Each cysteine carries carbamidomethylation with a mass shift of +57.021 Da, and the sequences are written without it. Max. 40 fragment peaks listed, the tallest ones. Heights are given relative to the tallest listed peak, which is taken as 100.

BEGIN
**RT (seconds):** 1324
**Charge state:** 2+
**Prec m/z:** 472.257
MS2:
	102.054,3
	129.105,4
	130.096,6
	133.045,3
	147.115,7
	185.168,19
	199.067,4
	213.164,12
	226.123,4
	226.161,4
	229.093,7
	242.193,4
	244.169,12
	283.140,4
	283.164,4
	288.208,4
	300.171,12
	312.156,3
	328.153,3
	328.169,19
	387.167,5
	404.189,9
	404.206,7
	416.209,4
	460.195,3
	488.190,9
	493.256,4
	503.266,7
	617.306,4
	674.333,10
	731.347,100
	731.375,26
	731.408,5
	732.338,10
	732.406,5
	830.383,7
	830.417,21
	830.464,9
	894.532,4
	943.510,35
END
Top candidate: IVGGNVCPK
Confidence: very strong
Close rivals: -
PTMs: only the fixed ones | Molecular formula: C40H70N12O12S | Theoretical neutral mass: 942.4957 Da | Share of listed intensity explained: 48% | Cleavages seen: 8 of 8 | Source protein: Coagulation factor VII (F7, P70375) | Location: 194-202 | Species: Mus musculus | Observed mass: 942.499 Da | Residues the ladder does not order: none
Assigned peaks: [(731.347, "y7"), (830.417, "y8"), (185.168, "a2"), (244.169, "y2"), (674.333, "y6"), (404.189, "y3"), (147.115, "y1"), (229.093, "internal-GGN"), (503.266, "y4"), (387.167, "y3-NH3"), (617.306, "y5")]

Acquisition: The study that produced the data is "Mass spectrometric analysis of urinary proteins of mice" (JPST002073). Source organism: Mus musculus. Recorded for this sample: material: urine. The digest was prepared with trypsin. Which instrument? TripleTOF 5600.